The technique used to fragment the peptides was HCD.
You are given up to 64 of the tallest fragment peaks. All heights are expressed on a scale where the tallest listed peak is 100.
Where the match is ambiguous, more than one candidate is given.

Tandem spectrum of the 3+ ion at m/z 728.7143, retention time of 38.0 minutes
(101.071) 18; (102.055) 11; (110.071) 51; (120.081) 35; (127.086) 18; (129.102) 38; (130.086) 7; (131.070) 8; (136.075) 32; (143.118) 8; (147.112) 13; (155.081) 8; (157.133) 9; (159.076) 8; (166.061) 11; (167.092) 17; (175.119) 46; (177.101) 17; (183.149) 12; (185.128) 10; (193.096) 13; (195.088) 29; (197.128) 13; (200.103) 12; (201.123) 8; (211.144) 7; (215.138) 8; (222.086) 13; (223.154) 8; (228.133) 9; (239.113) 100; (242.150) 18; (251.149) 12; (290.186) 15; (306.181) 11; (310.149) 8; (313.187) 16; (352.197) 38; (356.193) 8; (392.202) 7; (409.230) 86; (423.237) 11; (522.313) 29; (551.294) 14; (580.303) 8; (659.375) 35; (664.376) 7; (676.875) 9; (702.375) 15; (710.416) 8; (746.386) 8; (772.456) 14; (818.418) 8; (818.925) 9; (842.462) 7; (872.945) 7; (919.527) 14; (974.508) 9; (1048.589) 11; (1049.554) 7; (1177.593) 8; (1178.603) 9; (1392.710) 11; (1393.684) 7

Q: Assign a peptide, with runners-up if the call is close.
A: THLAQLQNTEEFLHLPHR
Reliability: 0.99
Next best: none close

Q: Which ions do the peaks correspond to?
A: 101.071 Imm-Q | 102.055 Imm-E | 110.071 Imm-H | 120.081 Imm-F | 157.133 LA-CO internal | 175.119 y1 | 183.149 LP-CO internal | 185.128 LA internal | 200.103 AQ internal | 211.144 LP internal | 223.154 HL-CO internal | 239.113 b2 | 242.150 QL internal | 251.149 HL internal | 313.187 LAQ internal | 352.197 b3 | 356.193 LQN internal | 392.202 y3-NH3 | 409.230 y3 | 423.237 b4 | 522.313 y4 | 551.294 b5 | 580.303 y9-H2O 2+ | 659.375 y5 | 664.376 b6 | 772.456 y6 | 872.945 y14-NH3 2+ | 919.527 y7 | 1392.710 y11

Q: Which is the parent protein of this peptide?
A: Kelch repeat and BTB domain-containing protein 4 (KBTBD4, Q9NVX7), residues 188 to 205.